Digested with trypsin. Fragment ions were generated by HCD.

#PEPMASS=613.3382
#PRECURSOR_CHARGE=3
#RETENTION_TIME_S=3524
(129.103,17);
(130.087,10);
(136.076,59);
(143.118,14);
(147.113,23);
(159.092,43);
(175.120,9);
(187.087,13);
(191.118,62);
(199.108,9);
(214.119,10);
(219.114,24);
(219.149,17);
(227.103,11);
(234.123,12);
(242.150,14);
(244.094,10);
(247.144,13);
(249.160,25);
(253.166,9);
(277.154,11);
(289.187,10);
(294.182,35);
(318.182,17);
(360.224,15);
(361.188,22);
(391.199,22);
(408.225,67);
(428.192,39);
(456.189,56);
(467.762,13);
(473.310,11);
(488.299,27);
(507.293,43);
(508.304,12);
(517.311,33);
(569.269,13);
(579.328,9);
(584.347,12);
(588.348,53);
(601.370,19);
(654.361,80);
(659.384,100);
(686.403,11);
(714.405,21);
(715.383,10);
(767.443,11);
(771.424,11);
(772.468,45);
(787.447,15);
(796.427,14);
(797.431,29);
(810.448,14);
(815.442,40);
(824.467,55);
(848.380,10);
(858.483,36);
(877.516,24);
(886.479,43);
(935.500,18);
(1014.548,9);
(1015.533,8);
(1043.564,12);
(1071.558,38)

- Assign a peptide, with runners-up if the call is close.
  1. AFLRPETAQGIFVNFK - very strong

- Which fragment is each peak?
    129.10 y1-H2O
  130.09 y1-NH3
  147.11 y1
  191.12 a2
  199.11 int PE-CO
  214.12 int VN
  219.11 b2
  219.15 int FV-CO
  227.10 int PE
  247.14 int FV
  277.15 y2-NH3
  294.18 y2
  318.18 int GIF
  361.19 int FVN
  391.20 y3-NH3
  408.23 y3
  488.30 b4
  507.29 y4
  654.36 y5
  767.44 y6
  787.45 a7
  797.43 b7-H2O
  810.45 y14++
  815.44 b7
  824.47 y7
  858.48 a8
  886.48 b8
  935.50 y8-NH3
  1043.56 a10
  1071.56 b10

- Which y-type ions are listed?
  y1, y2, y3, y4, y5, y6, y7 and y14.

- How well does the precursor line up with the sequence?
  The m/z should be 613.3368 in theory, so the error is +2.2 ppm.